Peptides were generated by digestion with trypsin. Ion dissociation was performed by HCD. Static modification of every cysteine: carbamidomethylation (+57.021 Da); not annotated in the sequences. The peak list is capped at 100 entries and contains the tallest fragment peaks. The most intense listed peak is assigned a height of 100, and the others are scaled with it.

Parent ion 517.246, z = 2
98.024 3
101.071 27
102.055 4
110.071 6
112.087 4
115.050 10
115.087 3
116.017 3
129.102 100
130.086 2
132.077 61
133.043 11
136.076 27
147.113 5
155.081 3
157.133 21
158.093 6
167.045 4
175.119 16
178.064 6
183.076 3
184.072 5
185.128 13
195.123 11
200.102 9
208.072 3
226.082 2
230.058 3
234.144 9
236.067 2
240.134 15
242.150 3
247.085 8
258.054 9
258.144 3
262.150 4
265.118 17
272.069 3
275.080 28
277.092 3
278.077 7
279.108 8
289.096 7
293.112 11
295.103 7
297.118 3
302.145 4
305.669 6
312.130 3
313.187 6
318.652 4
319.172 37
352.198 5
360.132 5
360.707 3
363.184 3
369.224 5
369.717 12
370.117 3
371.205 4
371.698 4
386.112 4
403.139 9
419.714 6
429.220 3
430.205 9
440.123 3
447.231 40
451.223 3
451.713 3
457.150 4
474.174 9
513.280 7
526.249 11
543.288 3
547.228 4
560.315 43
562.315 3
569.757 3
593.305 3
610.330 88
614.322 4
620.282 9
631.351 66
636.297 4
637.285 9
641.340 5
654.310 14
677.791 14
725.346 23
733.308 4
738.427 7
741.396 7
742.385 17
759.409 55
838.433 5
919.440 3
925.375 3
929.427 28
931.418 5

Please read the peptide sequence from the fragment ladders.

The precursor ion at m/z 517.246 carries charge 2+, so its neutral mass is 1032.477 Da.

The y series goes from the C-terminus, and its starting value is water plus a proton (19.018):
y1 175.119: +156.101 = R
y2 262.150: +87.031 = S
y3 319.172: +57.022 = G
y4 447.231: +128.059 = Q
y5 560.315: +113.084 = L/I
y6 631.351: +71.036 = A
y7 759.409: +128.058 = Q
y8 919.440: +160.031 = C(+57.02)
Mass difference, last y ion to MH+: 114.04 = N

Beginning at a proton (1.007), read the b ions from the N-terminus:
b2 275.080: +274.073 = possibly C(+57.02) + N
b3 403.139: +128.059 = Q
b4 474.174: +71.035 = A

It matches NCQALQGSR, which is 1032.477 Da by calculation. The steps do not tell L from I, so the letters chosen there are not shown by the ladders.

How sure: near certain
Fragment ions:
631.351	y6
759.409	y7
560.315	y5
447.231	y4
319.172	y3
275.080	b2
101.071	Q immonium
742.385	y7-NH3
175.119	y1
133.043	C(cam) immonium
403.139	b3
474.174	b4
430.205	y4-NH3
258.054	b2-NH3
247.085	a2
741.396	y7-H2O
158.093	y1-NH3
313.187	internal-QAL
360.132	internal-CQA
386.112	b3-NH3
112.087	R-NH3 immonium
371.205	y7-H2O(2+)
457.150	b4-NH3
262.150	y2
302.145	y3-NH3
614.322	y6-NH3
371.698	y7-NH3(2+)
429.220	y4-H2O
451.713	y8-NH3(2+)
543.288	y5-NH3
919.440	y8
451.223	y8-H2O(2+)
Probable second peptide in the scan: YEKPGSPPR/2 at m/z 515.77, with b2 293.112, y3 369.224, y5 513.280, y6 610.330, y7 738.427